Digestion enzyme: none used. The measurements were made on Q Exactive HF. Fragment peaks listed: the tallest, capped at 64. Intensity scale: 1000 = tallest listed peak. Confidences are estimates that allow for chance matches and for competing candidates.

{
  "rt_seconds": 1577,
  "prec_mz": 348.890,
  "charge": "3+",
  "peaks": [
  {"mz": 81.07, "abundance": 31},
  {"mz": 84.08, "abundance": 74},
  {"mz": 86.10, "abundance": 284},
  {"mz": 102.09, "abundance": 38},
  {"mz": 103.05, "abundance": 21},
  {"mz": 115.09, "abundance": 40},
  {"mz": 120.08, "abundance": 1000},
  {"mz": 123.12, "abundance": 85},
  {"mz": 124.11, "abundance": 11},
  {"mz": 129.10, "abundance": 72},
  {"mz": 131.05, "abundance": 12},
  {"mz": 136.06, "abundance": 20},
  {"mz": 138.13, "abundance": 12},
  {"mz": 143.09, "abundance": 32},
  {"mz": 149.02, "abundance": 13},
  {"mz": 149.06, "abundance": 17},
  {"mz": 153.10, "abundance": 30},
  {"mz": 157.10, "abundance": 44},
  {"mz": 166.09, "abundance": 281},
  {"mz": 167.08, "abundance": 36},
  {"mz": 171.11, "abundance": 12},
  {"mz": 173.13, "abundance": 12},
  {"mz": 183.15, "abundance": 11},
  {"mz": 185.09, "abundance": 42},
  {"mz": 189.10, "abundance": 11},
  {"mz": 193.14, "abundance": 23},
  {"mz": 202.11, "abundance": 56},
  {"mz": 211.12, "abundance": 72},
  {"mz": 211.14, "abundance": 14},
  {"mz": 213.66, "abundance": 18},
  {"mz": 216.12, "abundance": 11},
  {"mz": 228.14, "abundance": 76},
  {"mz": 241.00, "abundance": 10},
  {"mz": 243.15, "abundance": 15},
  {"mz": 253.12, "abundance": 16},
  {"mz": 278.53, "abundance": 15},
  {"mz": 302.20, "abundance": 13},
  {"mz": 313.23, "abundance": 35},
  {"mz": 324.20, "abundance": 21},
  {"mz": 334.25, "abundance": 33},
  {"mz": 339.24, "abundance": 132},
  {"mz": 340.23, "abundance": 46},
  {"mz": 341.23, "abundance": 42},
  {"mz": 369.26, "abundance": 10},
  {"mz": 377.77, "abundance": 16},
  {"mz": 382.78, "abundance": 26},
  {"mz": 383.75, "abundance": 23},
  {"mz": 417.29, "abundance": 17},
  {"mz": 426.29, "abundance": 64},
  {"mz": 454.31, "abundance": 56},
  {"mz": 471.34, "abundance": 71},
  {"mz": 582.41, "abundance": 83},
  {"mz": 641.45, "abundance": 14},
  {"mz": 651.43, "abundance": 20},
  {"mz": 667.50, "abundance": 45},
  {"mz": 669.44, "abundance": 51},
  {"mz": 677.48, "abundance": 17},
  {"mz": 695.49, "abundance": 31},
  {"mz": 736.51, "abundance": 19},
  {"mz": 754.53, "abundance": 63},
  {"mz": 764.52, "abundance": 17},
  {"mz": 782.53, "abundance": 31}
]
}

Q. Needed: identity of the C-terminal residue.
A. F (phenylalanine).

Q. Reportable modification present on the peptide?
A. Modifications to report: none.

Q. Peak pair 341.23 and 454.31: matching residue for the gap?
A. Between the peaks lies a gap of 113.08, matching leucine or isoleucine (L/I), for which the residue mass is 113.08.

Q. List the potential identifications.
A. ARILKLPSF
Assignment confidence: 99%

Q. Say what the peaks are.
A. 120.08 is immonium F, 86.10 is immonium L/I, 166.09 is y1+, 339.24 is b6-H2O++, 582.41 is b5+, 228.14 is b2+, 84.08 is immonium K-NH3, 211.12 is b2-NH3+, 454.31 is b4+, 667.50 is a6+, 157.10 is int(PS-CO), 185.09 is int(PS), 341.23 is b3+, 167.08 is int(PS-H2O), 313.23 is a3+, 695.49 is b6+, 324.20 is b3-NH3+, 677.48 is b6-H2O+, 253.12 is y2+, 211.14 is int(LP), 183.15 is int(LP-CO)

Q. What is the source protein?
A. DNA damage-binding protein 1 (DDB1, Q16531), residues 566 to 574.

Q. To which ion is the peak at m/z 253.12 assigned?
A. m/z 253.12, ion y2+, the last 2 residues (SF), charge 1+.

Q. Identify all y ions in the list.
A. y1 and y2.